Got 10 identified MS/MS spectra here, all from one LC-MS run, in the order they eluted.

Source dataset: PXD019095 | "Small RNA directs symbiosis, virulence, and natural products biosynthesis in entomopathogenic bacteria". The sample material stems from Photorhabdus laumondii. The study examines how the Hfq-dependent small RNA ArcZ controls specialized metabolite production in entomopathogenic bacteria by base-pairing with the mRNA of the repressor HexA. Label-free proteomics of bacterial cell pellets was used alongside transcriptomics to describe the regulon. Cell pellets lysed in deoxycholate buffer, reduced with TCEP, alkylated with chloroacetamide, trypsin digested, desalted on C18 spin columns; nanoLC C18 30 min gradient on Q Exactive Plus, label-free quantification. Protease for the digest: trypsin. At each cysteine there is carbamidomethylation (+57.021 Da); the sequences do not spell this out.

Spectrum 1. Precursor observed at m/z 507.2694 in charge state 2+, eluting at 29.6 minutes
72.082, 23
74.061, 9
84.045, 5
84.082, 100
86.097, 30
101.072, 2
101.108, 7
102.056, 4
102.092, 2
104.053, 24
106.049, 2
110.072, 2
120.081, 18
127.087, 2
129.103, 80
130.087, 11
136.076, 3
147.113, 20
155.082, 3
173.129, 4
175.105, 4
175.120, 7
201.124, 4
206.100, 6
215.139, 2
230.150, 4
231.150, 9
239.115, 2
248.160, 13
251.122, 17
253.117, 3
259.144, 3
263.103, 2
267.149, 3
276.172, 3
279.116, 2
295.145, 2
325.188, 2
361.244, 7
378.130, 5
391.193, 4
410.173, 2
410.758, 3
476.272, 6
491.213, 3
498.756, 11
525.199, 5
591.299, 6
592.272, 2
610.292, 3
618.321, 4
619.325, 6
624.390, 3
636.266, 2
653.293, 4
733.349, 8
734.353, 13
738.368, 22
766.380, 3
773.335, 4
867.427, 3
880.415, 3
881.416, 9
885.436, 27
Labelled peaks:
* 147.113 = y_1 +K
* 248.160 = y_2 +T
* 361.244 = y_3 +L
* 476.272 = y_4 +D
* 591.299 = y_5 +D
* 738.368 = y_6 +F
* 885.436 = y_7 +F
* 276.172 = b_2 +KF
* 653.293 = b_5 +FDD
* 766.380 = b_6 +L
* 867.427 = b_7 +T
* 129.103 = y_1-H2O
* 130.087 = y_1-NH3
* 230.150 = y_2-H2O
* 259.144 = b_2-NH3
* 636.266 = b_5-NH3
* 101.108 = a_1
* 498.756 = parent-NH3++
* 378.130 = internal FDD
* 410.173 = internal FFD
* 491.213 = internal FDDL
* 525.199 = internal FFDD
* 74.061 = imm(T)
* 84.082 = imm(K-NH3)
* 86.097 = imm(L/I)
* 120.081 = imm(F)
Rank 1: KFFDDLTK - very strong, 99%
PTMs: none; Intensity explained: 67%; Backbone bonds with an ion: 7 of 7; Organism: Photorhabdus laumondii; Order taken from the database: none
Further peaks fit a co-eluting peptide: MFDNLTDR (2+), giving y_1 175.120, b_2 279.116, y_3 391.193, y_5 618.321, y_6 733.349, y_7 880.415

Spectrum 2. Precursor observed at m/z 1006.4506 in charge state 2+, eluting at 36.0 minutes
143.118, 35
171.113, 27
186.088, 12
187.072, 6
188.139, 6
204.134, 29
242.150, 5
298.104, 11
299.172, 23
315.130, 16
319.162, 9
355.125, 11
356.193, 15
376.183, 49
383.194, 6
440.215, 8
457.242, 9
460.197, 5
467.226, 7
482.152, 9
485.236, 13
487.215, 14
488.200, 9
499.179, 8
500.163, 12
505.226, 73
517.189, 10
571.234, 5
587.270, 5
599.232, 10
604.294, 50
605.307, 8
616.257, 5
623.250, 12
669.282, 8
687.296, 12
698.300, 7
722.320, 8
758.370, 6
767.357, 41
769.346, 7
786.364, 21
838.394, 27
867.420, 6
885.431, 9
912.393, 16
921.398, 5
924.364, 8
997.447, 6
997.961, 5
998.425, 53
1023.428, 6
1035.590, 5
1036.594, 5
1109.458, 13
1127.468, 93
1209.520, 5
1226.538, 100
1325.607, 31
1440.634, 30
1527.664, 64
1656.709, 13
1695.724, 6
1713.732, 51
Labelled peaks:
* 204.134 = y_2 +GK
* 319.162 = y_3 +D
* 376.183 = y_4 +G
* 505.226 = y_5 +E
* 604.294 = y_6 +V
* 767.357 = y_7 +Y
* 838.394 = y_8 +A
* 998.425 = y_9 +C
* 1127.468 = y_10 +E
* 1226.538 = y_11 +V
* 1325.607 = y_12 +V
* 1440.634 = y_13 +D
* 1527.664 = y_14 +S
* 1656.709 = y_15 +E
* 1713.732 = y_16 +G
* 921.398 = y_17++ +Q
* 171.113 = b_2 +GL
* 299.172 = b_3 +Q
* 356.193 = b_4 +G
* 485.236 = b_5 +E
* 687.296 = b_7 +SD
* 786.364 = b_8 +V
* 885.431 = b_9 +V
* 487.215 = y_5-H2O
* 488.200 = y_5-NH3
* 587.270 = y_6-NH3
* 1109.458 = y_10-H2O
* 1209.520 = y_11-NH3
* 1695.724 = y_16-H2O
* 912.393 = y_17-H2O++
* 467.226 = b_5-H2O
* 669.282 = b_7-H2O
* 867.420 = b_9-H2O
* 143.118 = a_2
* 457.242 = a_5
* 758.370 = a_8
* 997.447 = parent-H2O++
* 186.088 = internal QG
* 187.072 = internal GE
* 242.150 = internal LQ
* 315.130 = internal QGE
* 605.307 = y_6 isotope
* 997.961 = parent-H2O++ isotope
Rank 1: GLQGESDVVECAYVEGDGK - very strong, 99%
PTMs: only the fixed ones; Intensity explained: 86%; Backbone bonds with an ion: 16 of 18; Organism: Photorhabdus laumondii; Order taken from the database: G1-L2, G18-K19

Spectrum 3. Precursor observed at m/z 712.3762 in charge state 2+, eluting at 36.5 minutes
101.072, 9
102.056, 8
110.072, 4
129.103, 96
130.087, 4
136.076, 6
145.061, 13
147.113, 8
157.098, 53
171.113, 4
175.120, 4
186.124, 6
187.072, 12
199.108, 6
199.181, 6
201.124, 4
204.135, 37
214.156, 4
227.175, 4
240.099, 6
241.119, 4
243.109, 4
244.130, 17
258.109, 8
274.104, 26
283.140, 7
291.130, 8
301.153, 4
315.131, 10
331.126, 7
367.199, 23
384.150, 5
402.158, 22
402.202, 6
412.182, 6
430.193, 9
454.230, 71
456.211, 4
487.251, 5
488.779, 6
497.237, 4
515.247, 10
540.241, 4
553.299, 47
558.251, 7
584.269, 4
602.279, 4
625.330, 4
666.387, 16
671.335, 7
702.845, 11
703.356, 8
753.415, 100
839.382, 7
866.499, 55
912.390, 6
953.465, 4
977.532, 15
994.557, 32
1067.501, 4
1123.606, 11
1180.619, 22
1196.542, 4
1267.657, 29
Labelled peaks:
* 147.113 = y_1 +K
* 204.135 = y_2 +G
* 367.199 = y_3 +Y
* 454.230 = y_4 +S
* 553.299 = y_5 +V
* 666.387 = y_6 +I
* 753.415 = y_7 +S
* 866.499 = y_8 +I
* 994.557 = y_9 +Q
* 1123.606 = y_10 +E
* 1180.619 = y_11 +G
* 1267.657 = y_12 +S
* 157.098 = b_2 +GV
* 244.130 = b_3 +S
* 301.153 = b_4 +G
* 430.193 = b_5 +E
* 558.251 = b_6 +Q
* 671.335 = b_7 +I
* 130.087 = y_1-NH3
* 186.124 = y_2-H2O
* 977.532 = y_9-NH3
* 488.779 = y_9-H2O++
* 625.330 = y_12-H2O++
* 283.140 = b_4-H2O
* 412.182 = b_5-H2O
* 540.241 = b_6-H2O
* 129.103 = a_2
* 402.202 = a_5
* 145.061 = internal SG
* 187.072 = internal GE
* 201.124 = internal IS
* 240.099 = internal EQ-H2O
* 258.109 = internal EQ
* 274.104 = internal SGE
* 315.131 = internal GEQ
* 402.158 = internal SGEQ
* 101.072 = imm(Q)
* 102.056 = imm(E)
* 136.076 = imm(Y)
Rank 1: GVSGEQISIVSYGK - very strong, 99%
PTMs: none; Intensity explained: 86%; Backbone bonds with an ion: 12 of 13; Organism: Photorhabdus laumondii; Order taken from the database: G1-V2

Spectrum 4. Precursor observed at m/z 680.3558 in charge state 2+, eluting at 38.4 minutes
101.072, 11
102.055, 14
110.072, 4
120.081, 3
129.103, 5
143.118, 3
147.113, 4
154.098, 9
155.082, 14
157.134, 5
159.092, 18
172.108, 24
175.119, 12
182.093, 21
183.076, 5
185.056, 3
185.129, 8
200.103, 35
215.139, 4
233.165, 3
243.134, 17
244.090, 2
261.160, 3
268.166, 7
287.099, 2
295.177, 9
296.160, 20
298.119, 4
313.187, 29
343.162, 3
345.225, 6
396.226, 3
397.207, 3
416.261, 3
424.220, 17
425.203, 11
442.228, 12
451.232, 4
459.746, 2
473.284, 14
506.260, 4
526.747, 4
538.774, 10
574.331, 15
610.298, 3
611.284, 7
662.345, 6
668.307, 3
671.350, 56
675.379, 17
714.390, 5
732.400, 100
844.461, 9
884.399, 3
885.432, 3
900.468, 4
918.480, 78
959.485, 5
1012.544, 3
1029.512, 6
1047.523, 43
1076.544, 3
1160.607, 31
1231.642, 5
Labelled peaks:
* 175.119 = y_1 +R
* 345.225 = y_3 +GL
* 416.261 = y_4 +A
* 473.284 = y_5 +G
* 574.331 = y_6 +T
* 675.379 = y_7 +T
* 732.400 = y_8 +G
* 918.480 = y_9 +W
* 459.746 = y_9++
* 1047.523 = y_10 +E
* 1160.607 = y_11 +L
* 1231.642 = y_12 +A
* 200.103 = b_2 +QA
* 313.187 = b_3 +L
* 442.228 = b_4 +E
* 714.390 = y_8-H2O
* 900.468 = y_9-H2O
* 451.232 = y_9-NH3++
* 1029.512 = y_10-H2O
* 182.093 = b_2-H2O
* 183.076 = b_2-NH3
* 295.177 = b_3-H2O
* 296.160 = b_3-NH3
* 424.220 = b_4-H2O
* 425.203 = b_4-NH3
* 610.298 = b_5-H2O
* 611.284 = b_5-NH3
* 668.307 = b_6-NH3
* 101.072 = a_1
* 172.108 = a_2
* 671.350 = parent-H2O++
* 157.134 = internal AL-CO
* 185.129 = internal AL
* 215.139 = internal LE-CO
* 243.134 = internal LE
* 102.055 = imm(E)
* 159.092 = imm(W)
Rank 1: QALEWGTTGAGLR - very strong, 99%
PTMs: none; Intensity explained: 84%; Backbone bonds with an ion: 11 of 12; Organism: Photorhabdus laumondii; Order taken from the database: G11-L12

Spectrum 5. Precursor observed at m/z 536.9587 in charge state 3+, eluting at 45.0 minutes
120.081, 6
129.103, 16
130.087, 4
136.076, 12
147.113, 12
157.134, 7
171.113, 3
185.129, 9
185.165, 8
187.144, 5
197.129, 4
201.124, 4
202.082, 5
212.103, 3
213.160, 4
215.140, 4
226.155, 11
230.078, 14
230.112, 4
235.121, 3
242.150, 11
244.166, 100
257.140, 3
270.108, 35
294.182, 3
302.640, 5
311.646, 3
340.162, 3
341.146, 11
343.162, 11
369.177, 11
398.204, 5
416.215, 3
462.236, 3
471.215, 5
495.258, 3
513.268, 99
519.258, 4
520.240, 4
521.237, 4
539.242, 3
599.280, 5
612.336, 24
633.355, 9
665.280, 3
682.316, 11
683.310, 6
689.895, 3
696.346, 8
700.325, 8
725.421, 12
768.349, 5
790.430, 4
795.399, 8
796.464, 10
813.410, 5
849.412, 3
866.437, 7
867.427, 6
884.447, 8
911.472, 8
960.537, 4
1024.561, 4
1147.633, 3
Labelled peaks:
* 147.113 = y_1 +K
* 244.166 = y_2 +P
* 416.215 = y_4 +GD
* 513.268 = y_5 +P
* 257.140 = y_5++
* 612.336 = y_6 +V
* 725.421 = y_7 +I
* 796.464 = y_8 +A
* 230.078 = b_2 +ND
* 343.162 = b_3 +L
* 471.215 = b_4 +Q
* 599.280 = b_6 +GA
* 700.325 = b_7 +T
* 813.410 = b_8 +L
* 884.447 = b_9 +A
* 129.103 = y_1-H2O
* 130.087 = y_1-NH3
* 226.155 = y_2-H2O
* 398.204 = y_4-H2O
* 495.258 = y_5-H2O
* 682.316 = b_7-H2O
* 795.399 = b_8-H2O
* 866.437 = b_9-H2O
* 867.427 = b_9-NH3
* 202.082 = a_2
* 157.134 = internal LA-CO
* 185.129 = internal LA
* 185.165 = internal IV-CO
* 187.144 = internal TL-CO
* 197.129 = internal VP
* 212.103 = internal GAT-H2O
* 213.160 = internal IV
* 215.140 = internal TL
* 230.112 = internal GAT
* 242.150 = internal LQ
* 270.108 = internal PGD
* 369.177 = internal VPGD
* 683.310 = b_7-H2O isotope
Rank 1: NDLQGATLAIVPGDPK - very strong, 99%
PTMs: none; Intensity explained: 80%; Backbone bonds with an ion: 12 of 15; Organism: Photorhabdus laumondii; Order taken from the database: N1-D2, G5-A6, G13-D14

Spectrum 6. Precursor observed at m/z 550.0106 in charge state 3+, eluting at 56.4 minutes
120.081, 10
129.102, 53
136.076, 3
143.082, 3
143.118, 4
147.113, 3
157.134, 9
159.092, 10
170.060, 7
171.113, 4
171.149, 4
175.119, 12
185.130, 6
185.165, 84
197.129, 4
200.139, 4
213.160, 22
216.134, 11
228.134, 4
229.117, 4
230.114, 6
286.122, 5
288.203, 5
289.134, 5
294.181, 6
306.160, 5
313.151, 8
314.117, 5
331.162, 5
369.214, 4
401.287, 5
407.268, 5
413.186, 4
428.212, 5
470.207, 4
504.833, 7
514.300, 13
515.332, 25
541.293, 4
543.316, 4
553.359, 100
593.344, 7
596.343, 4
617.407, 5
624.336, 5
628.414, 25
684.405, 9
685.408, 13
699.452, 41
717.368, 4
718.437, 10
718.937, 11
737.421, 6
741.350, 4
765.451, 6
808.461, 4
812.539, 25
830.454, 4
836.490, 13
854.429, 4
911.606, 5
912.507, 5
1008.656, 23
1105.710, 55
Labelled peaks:
* 175.119 = y_1 +R
* 288.203 = y_2 +L
* 401.287 = y_3 +I
* 515.332 = y_4 +N
* 628.414 = y_5 +L
* 699.452 = y_6 +A
* 812.539 = y_7 +I
* 911.606 = y_8 +V
* 1008.656 = y_9 +P
* 504.833 = y_9++
* 1105.710 = y_10 +P
* 553.359 = y_10++
* 617.407 = y_11++ +K
* 718.437 = y_13++ +DS
* 213.160 = b_2 +VI
* 543.316 = b_5 +DSK
* 737.421 = b_7 +PP
* 369.214 = b_7++
* 836.490 = b_8 +V
* 185.165 = a_2
* 157.134 = internal IA-CO
* 185.130 = internal IA
* 197.129 = internal PV
* 200.139 = internal LN-CO
* 216.134 = internal SK
* 228.134 = internal LN
* 229.117 = internal ID
* 294.181 = internal PPV
* 313.151 = internal DSK-H2O
* 331.162 = internal DSK
* 407.268 = internal PPVI
* 428.212 = internal DSKP
* 718.937 = y_13++ isotope
Rank 1: VIDSKPPVIALNILR - very strong, 99%
PTMs: none; Intensity explained: 71%; Backbone bonds with an ion: 12 of 14; Organism: Photorhabdus laumondii; Order taken from the database: V1-I2, D3-S4

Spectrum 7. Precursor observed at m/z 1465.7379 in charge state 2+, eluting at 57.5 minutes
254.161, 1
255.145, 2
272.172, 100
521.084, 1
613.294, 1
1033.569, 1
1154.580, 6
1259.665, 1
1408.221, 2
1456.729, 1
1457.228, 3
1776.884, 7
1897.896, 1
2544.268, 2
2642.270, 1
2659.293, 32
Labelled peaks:
* 272.172 = y_2 +PR
* 613.294 = y_5 +PED
* 1154.580 = y_11
* 1897.896 = y_18
* 1408.221 = y_26++
* 1033.569 = b_9
* 1259.665 = b_11 +PE
* 1776.884 = b_16
* 2544.268 = b_24
* 2659.293 = b_25 +D
* 254.161 = y_2-H2O
* 255.145 = y_2-NH3
* 2642.270 = b_25-NH3
* 1456.729 = parent-H2O++
* 1457.228 = parent-NH3++
Rank 1: DYLIVATTRPETMLGDTGVAVNPEDPR - strong, 90%
PTMs: none; Intensity explained: 99%; Backbone bonds with an ion: 7 of 26; Organism: Photorhabdus laumondii; Order taken from the database: Y2-R9, P10-E11, T12-D16, T17-N22, P23-E24, P26-R27

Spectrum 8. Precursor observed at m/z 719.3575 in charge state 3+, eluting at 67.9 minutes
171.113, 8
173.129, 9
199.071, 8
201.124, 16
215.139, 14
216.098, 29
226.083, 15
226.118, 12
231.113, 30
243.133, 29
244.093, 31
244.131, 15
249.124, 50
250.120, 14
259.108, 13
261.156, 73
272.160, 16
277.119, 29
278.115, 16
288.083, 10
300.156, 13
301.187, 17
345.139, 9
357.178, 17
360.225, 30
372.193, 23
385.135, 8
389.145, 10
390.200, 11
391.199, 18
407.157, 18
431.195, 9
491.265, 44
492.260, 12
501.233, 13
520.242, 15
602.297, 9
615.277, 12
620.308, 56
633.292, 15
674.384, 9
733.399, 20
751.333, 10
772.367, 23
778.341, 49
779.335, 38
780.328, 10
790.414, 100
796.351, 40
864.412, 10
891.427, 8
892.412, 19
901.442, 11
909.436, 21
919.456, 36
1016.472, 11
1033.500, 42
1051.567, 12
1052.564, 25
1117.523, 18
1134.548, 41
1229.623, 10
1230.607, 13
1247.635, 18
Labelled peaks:
* 261.156 = y_2 +NK
* 360.225 = y_3 +V
* 491.265 = y_4 +M
* 620.308 = y_5 +E
* 733.399 = y_6 +L
* 790.414 = y_7 +G
* 919.456 = y_8 +E
* 1033.500 = y_9 +N
* 1134.548 = y_10 +T
* 1247.635 = y_11 +L
* 277.119 = b_2 +EF
* 390.200 = b_3 +L
* 633.292 = b_5 +EN
* 796.351 = b_6 +Y
* 909.436 = b_7 +L
* 244.131 = y_2-NH3
* 602.297 = y_5-H2O
* 901.442 = y_8-H2O
* 1016.472 = y_9-NH3
* 1117.523 = y_10-NH3
* 1229.623 = y_11-H2O
* 1230.607 = y_11-NH3
* 259.108 = b_2-H2O
* 372.193 = b_3-H2O
* 501.233 = b_4-H2O
* 615.277 = b_5-H2O
* 778.341 = b_6-H2O
* 891.427 = b_7-H2O
* 892.412 = b_7-NH3
* 249.124 = a_2
* 171.113 = internal GL
* 215.139 = internal LT
* 216.098 = internal TN
* 226.083 = internal EN-H2O
* 231.113 = internal MV
* 243.133 = internal LE
* 244.093 = internal EN
* 250.120 = internal NY-CO
* 278.115 = internal NY
* 300.156 = internal EGL
* 345.139 = internal TNE
* 357.178 = internal LEN
* 389.145 = internal ENY-H2O
* 391.199 = internal NYL
* 407.157 = internal ENY
* 431.195 = internal GLEM
* 520.242 = internal LENY
* 779.335 = b_6-H2O isotope
* 780.328 = b_6-H2O 2nd isotope
Rank 1: EFLENYLLTNEGLEMVNK - very strong, 99%
PTMs: none; Intensity explained: 86%; Backbone bonds with an ion: 14 of 17; Organism: Photorhabdus laumondii; Order taken from the database: E1-F2, E4-N5, N17-K18

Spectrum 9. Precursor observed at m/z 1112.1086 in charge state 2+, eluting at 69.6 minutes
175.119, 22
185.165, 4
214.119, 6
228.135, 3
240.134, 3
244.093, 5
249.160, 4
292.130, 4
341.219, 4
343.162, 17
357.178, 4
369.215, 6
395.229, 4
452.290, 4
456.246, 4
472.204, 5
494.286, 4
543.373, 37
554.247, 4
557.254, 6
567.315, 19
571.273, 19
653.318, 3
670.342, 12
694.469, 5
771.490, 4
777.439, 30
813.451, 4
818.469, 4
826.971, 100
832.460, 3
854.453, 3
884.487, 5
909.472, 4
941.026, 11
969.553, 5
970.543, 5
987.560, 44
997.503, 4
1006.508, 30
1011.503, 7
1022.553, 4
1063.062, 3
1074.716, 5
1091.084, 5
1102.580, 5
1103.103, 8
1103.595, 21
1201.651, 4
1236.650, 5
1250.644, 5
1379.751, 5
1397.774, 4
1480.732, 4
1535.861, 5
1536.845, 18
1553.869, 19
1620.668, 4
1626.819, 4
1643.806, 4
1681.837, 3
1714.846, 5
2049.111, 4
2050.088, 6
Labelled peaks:
* 175.119 = y_1 +R
* 543.373 = y_4 +VLR
* 771.490 = y_6 +ID
* 987.560 = y_8 +SE
* 1102.580 = y_9 +D
* 1201.651 = y_10 +V
* 1553.869 = y_14
* 777.439 = y_14++
* 826.971 = y_15++ +V
* 884.487 = y_16++ +D
* 941.026 = y_17++ +I
* 214.119 = b_2 +VN
* 343.162 = b_3 +E
* 456.246 = b_4 +I
* 571.273 = b_5 +D
* 670.342 = b_6 +V
* 909.472 = b_9 +PAA
* 1022.553 = b_10 +I
* 1236.650 = b_12 +VD
* 969.553 = y_8-H2O
* 1535.861 = y_14-H2O
* 1536.845 = y_14-NH3
* 554.247 = b_5-NH3
* 653.318 = b_6-NH3
* 1103.103 = parent-H2O++
* 1103.595 = parent-NH3++
* 240.134 = internal PAA
* 244.093 = internal NE
* 357.178 = internal NEI
* 452.290 = internal PAAIV
* 472.204 = internal NEID
* 567.315 = internal PAAIVD
* 970.543 = y_8-H2O isotope
Rank 1: VNEIDVPAAIVDSEIDVLRR - very strong, 99%
PTMs: none; Intensity explained: 74%; Backbone bonds with an ion: 12 of 19; Organism: Photorhabdus laumondii; Order taken from the database: V1-N2, P7-A9, S13-E14, I15-D16, V17-R19

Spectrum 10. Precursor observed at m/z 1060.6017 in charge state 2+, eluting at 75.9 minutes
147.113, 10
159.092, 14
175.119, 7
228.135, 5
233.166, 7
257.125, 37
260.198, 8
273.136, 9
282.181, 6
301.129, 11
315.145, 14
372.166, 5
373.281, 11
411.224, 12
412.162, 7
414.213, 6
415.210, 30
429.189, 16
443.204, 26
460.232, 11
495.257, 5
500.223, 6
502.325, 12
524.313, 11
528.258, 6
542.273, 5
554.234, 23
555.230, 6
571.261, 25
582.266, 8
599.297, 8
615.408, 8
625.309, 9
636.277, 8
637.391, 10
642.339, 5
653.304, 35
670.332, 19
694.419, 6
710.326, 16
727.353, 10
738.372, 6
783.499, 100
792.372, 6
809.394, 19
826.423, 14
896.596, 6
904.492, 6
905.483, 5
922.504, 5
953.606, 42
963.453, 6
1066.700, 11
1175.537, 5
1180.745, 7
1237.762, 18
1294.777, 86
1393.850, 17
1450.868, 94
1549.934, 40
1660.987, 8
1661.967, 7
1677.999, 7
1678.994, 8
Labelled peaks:
* 147.113 = y_1 +K
* 260.198 = y_2 +L
* 373.281 = y_3 +L
* 502.325 = y_4 +E
* 615.408 = y_5 +L
* 783.499 = y_7 +PA
* 953.606 = y_9 +GL
* 1066.700 = y_10 +I
* 1237.762 = y_12 +GN
* 1294.777 = y_13 +G
* 1393.850 = y_14 +V
* 1450.868 = y_15 +G
* 1549.934 = y_16 +V
* 1677.999 = y_17 +Q
* 257.125 = b_3 +AAN
* 443.204 = b_4 +W
* 571.261 = b_5 +Q
* 670.332 = b_6 +V
* 727.353 = b_7 +G
* 826.423 = b_8 +V
* 554.234 = b_5-NH3
* 653.304 = b_6-NH3
* 710.326 = b_7-NH3
* 809.394 = b_8-NH3
* 415.210 = a_4
* 642.339 = a_6
* 228.135 = internal QV
* 273.136 = internal NW-CO
* 282.181 = internal LPA
* 301.129 = internal NW
* 315.145 = internal WQ
* 372.166 = internal ANW
* 411.224 = internal PALE
* 414.213 = internal WQV
* 429.189 = internal NWQ
* 500.223 = internal ANWQ
* 524.313 = internal PALEL
* 528.258 = internal NWQV
* 637.391 = internal PALELL
* 159.092 = imm(W)
* 555.230 = b_5-NH3 isotope
* 1678.994 = y_17 isotope
Rank 1: AANWQVGVGGNIGLPALELLK - very strong, 99%
PTMs: none; Intensity explained: 85%; Backbone bonds with an ion: 15 of 20; Organism: Photorhabdus laumondii; Order taken from the database: A1-N3, G10-N11, G13-L14, P15-A16